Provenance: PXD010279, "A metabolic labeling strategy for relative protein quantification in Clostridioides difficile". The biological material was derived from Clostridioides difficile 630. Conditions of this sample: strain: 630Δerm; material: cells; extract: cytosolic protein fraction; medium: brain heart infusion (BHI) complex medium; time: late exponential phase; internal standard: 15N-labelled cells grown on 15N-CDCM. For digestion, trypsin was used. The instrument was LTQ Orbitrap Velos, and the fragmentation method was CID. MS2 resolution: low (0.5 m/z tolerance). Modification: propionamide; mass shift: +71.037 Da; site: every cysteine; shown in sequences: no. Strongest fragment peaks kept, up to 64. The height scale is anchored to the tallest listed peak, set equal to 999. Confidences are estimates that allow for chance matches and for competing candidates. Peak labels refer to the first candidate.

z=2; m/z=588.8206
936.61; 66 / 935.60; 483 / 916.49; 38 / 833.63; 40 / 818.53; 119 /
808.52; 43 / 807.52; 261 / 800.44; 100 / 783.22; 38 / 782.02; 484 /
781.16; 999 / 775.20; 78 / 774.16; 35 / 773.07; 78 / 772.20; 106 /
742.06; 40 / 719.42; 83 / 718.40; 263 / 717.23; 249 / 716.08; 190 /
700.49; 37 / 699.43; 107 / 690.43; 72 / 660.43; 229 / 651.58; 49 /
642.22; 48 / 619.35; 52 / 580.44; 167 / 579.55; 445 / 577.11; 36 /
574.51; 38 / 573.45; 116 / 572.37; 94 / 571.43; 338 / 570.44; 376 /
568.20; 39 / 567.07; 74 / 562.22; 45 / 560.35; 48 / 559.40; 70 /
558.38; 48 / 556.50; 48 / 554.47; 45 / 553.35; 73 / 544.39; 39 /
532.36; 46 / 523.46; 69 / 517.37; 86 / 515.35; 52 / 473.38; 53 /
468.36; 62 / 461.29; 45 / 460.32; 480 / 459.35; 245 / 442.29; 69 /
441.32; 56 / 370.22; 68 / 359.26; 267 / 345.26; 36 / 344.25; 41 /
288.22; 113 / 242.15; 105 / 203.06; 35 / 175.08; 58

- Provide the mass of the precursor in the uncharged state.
  1175.627 Da; that is (m/z − 1.00728) times 2.

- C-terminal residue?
  Arginine, R.

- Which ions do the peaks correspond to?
  y1 +R 175.08
y3 +PS 359.26
y4 +T 460.32
y5 +I 573.45
y6 +S 660.43
y7 +F 807.52
y8 +Q 935.60
y8 2+ 468.36
y9 2+ +Q 532.36
b2 +LQ 242.15
b3 +Q 370.22
b4 +F 517.37
b7 +SIT 818.53
y4-H2O 442.29
y8-H2O 2+ 459.35
b6-H2O 699.43
b7-H2O 800.44
precursor-H2O 2+ 579.55
y4 iso1 461.29
y5 iso1 574.51
y7 iso1 808.52
y8 iso1 936.61

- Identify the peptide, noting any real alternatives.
  LQQFSITPSR
How sure: secure
Competing matches: none found

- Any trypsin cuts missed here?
  None were missed.